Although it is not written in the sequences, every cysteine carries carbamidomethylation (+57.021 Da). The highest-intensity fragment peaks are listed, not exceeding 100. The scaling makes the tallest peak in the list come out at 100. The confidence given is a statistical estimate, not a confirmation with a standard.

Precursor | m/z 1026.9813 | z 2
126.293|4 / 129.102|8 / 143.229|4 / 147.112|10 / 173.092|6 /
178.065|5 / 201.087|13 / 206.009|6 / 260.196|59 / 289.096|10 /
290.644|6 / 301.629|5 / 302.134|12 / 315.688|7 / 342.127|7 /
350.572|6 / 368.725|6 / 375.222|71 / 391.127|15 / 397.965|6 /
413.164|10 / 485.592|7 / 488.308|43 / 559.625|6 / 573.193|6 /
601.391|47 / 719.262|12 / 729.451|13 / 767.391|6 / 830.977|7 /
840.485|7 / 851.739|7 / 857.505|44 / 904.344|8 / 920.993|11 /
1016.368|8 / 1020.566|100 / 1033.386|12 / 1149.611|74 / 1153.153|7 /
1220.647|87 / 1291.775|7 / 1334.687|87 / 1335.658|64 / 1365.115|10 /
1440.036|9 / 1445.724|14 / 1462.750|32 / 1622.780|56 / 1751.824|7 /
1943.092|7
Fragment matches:
147.112,y1+ +K
260.196,y2+ +I
375.222,y3+ +D
488.308,y4+ +L
601.391,y5+ +L
729.451,y6+ +Q
857.505,y7+ +Q
1020.566,y8+ +Y
1149.611,y9+ +E
1220.647,y10+ +A
1334.687,y11+ +N
1462.750,y12+ +Q
1622.780,y13+ +C
1751.824,y14+ +E
201.087,b2+ +AE
302.134,b3+ +T
719.262,b6+ +ECQ
904.344,b8+ +NA
1033.386,b9+ +E
129.102,y1-H2O+
840.485,y7-NH3+
1445.724,y12-NH3+
413.164,b4-H2O+
573.193,b5-H2O+
1016.368,b9-NH3+
173.092,a2+
289.096,internal-CQ
391.127,internal-TEC
Sequences that fit:
1. AETECQNAEYQQLLDIK (high)
Modified residues: only the fixed ones | Formula: C86H137N23O33S | Neutral mass: 2051.948 Da | Order not fixed by the main ion series: A1-E2

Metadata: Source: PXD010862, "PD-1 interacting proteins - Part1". The biological material was derived from Mus musculus. Sample conditions: material: CD4+ effector T cells; extract: Strep-Tactin affinity purification of PD-1 complexes. Protease for the digest: trypsin. Instrument: Orbitrap Fusion Lumos. Multiply charged fragments may be listed at their singly charged m/z, since the data were charge-deconvoluted.